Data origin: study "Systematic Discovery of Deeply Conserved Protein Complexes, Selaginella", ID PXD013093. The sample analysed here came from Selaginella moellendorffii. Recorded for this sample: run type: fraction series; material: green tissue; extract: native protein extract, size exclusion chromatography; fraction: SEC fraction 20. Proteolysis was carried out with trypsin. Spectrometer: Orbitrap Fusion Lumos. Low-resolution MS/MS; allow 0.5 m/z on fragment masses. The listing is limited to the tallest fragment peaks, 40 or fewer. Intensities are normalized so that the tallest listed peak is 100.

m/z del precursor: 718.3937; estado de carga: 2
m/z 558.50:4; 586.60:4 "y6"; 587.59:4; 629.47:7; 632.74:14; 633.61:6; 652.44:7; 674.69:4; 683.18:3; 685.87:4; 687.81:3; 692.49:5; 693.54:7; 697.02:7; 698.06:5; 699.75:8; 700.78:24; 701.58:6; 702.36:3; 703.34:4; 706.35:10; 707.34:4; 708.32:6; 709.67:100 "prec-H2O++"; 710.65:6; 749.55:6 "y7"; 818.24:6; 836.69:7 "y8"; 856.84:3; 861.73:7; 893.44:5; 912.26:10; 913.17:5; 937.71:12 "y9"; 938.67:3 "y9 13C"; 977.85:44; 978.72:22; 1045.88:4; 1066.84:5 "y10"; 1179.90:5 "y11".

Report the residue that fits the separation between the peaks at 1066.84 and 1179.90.
The match is leucine or isoleucine (L/I): gap 113.06, residue mass 113.08.

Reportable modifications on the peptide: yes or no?
No, nothing to report.

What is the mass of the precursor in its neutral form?
The m/z less the proton mass (1.00728), all multiplied by 2, is 1434.773 Da.

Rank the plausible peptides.
  QQLETSYLVAGVK - 0.99